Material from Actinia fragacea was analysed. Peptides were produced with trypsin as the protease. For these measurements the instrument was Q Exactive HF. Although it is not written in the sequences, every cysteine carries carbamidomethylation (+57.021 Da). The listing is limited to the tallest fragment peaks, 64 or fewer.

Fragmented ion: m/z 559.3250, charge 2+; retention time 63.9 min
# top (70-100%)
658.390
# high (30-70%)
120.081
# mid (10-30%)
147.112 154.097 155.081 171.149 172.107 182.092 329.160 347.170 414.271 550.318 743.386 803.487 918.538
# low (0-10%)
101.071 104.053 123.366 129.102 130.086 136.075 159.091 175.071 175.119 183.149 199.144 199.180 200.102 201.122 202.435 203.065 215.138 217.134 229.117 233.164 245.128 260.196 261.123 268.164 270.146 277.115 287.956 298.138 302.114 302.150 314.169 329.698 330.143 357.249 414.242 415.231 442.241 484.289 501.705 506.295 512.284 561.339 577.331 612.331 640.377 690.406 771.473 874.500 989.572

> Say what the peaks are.
147.112 y1
260.196 y2
357.249 y3
414.271 y4
561.339 y5
658.390 y6
329.698 y6^2
771.473 y7
918.538 y8
989.572 y9
200.102 b2
347.170 b3
129.102 y1-18
130.086 y1-17
182.092 b2-18
329.160 b3-18
330.143 b3-17
442.241 b4-18
743.386 b7-18
101.071 a1
172.107 a2
550.318 prec-18^2
155.081 int. GP
217.134 int. PF-28
245.128 int. PF
268.164 int. GPI
302.150 int. PFG
415.231 int. IPFG
512.284 int. PFGPI
120.081 imm F

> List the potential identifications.
QAFIPFGPIK
Confidence in the match: 99%

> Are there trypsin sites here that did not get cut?
None were missed.

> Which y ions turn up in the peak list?
y1, y2, y3, y4, y5, y6, y7, y8 and y9.